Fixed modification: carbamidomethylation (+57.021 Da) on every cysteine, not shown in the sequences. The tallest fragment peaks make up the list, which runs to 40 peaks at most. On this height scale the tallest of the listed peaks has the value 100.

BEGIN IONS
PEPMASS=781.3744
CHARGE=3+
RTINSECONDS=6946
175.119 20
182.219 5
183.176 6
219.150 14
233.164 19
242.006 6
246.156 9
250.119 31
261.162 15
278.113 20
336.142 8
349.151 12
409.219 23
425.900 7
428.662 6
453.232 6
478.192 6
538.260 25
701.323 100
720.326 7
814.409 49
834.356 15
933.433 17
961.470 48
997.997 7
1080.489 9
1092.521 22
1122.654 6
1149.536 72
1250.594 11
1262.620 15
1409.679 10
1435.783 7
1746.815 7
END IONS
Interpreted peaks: 175.119 = y1 +R; 246.156 = y2 +A; 409.219 = y3 +Y; 538.260 = y4 +E; 701.323 = y5 +Y; 814.409 = y6 +L; 961.470 = y7 +F; 1092.521 = y8 +M; 1149.536 = y9 +G; 1262.620 = y10 +L; 1409.679 = y11 +F; 278.113 = b2 +NY; 349.151 = b3 +A; 478.192 = b4 +E; 834.356 = b7 +AK[Acetyl]D; 933.433 = b8 +V; 1080.489 = b9 +F; 1250.594 = b11 +LG; 250.119 = a2; 233.164 = int FL-CO; 261.162 = int FL
Peptide call: NYAEAK[Acetyl]DVFLGMFLYEYAR [0.90]
PTMs: acetylation on K6
Chemical formula: C110H156N24O31S
Calculated monoisotopic mass: 2341.1089 Da
Explained intensity: 86%
Bond coverage: 15 of 18
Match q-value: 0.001
Protein match: Albumin (ALB, P02768)

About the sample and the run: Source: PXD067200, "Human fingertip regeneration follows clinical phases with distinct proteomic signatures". Sample organism: Homo sapiens. Experimental condition: material: wound fluid; clinical group: fingertip amputation wound; treatment: silicone finger cap. The digesting enzyme was trypsin. Instrument | Q Exactive HF.